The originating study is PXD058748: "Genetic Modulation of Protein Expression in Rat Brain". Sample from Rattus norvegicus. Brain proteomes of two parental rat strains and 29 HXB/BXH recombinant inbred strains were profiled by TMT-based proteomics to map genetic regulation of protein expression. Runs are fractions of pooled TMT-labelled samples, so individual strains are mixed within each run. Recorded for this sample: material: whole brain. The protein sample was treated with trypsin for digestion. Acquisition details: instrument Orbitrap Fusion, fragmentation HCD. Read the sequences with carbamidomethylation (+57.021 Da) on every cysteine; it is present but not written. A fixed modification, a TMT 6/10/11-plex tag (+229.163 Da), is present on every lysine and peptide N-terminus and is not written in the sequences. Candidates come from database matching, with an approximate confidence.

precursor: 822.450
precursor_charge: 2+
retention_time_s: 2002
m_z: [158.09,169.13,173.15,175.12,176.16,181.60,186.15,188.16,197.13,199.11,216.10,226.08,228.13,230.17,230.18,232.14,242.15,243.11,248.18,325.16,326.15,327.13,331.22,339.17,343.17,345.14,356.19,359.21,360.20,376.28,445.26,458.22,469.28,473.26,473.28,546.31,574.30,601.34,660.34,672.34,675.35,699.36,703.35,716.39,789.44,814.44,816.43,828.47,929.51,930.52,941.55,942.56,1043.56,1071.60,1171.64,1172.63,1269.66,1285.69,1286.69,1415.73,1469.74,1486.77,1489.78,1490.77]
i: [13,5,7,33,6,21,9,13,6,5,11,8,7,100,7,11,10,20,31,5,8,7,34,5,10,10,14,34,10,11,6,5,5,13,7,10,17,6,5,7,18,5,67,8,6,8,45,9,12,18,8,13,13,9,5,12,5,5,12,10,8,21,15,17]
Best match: ENTEIINQLQGR
Estimated confidence: confident, 99%
PTMs: only the fixed ones; Chemical formula: C66[13C]4H119N20[15N]O24; Theoretical neutral mass: 1642.8841 Da; Share of listed intensity explained: 63%; Bond coverage: 11 of 11; Observed mass: 1642.885 Da
Explained peaks:
158.09 y1-NH3
175.12 y1
216.10 internal NT
228.13 internal IN
230.17 intact tag
232.14 y2
242.15 internal QL
243.11 internal NQ
327.13 internal NTE-H2O
331.22 a1
343.17 y3-NH3
345.14 internal NTE
356.19 internal INQ
359.21 b1
360.20 y3
445.26 a2
458.22 internal NTEI
469.28 internal IINQ
473.26 b2
473.28 y4
546.31 a3
574.30 b3
601.34 y5
675.35 a4
703.35 b4
816.43 b5
828.47 y7
929.51 b6
941.55 y8
1043.56 b7
1285.69 y11